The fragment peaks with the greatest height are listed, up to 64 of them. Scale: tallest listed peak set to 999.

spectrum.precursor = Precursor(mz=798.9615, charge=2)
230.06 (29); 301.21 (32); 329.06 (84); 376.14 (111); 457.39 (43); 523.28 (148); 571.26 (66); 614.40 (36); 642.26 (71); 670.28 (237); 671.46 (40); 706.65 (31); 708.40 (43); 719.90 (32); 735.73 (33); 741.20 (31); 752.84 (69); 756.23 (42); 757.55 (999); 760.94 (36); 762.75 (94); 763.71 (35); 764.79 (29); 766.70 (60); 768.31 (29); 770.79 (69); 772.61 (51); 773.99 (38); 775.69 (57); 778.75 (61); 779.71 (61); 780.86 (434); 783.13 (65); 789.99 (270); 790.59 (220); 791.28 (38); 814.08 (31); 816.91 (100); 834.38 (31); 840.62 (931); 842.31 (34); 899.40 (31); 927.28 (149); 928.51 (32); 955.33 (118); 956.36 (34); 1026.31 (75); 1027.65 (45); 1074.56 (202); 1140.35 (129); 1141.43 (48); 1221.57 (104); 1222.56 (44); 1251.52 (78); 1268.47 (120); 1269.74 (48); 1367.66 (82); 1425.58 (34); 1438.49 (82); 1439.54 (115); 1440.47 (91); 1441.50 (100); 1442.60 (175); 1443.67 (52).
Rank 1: [TMT6plex]-K[GG]PTLGSM[Oxidation]FK[TMT6plex] - 0.90
Modifications: a TMT 6/10/11-plex tag on the N-terminus, a diglycine remnant of ubiquitin on K1, oxidation on M7 and a TMT 6/10/11-plex tag on K9 | Molecular formula: C66[13C]8H123N15[15N]2O19S | Theoretical neutral mass: 1595.9111 Da | Precursor mass error: -1.7 ppm | Bonds covered: 3 of 8 | Precursor neutral mass: 1595.908 Da | Residues whose order the peaks leave open: K1-G5, S6-M7
Explained peaks:
y_1 376.14
y_2 523.28
a_3 642.26
y_3 or b_3 670.28
y_4 757.55
precursor-H2O^2 789.99
b_5 840.62
a_6 899.40
y_6 or b_6 927.28
b_7 1074.56
b_8 1221.57
b_8+i 1222.56

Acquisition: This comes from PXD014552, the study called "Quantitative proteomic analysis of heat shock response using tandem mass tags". The analysed material came from Saccharomyces cerevisiae. Sample details: run type: fraction series; method: TMT 2-plex, multinotch SPS-MS3, Orbitrap Fusion; fraction: fraction 2. MS2 resolution: low (0.5 m/z tolerance).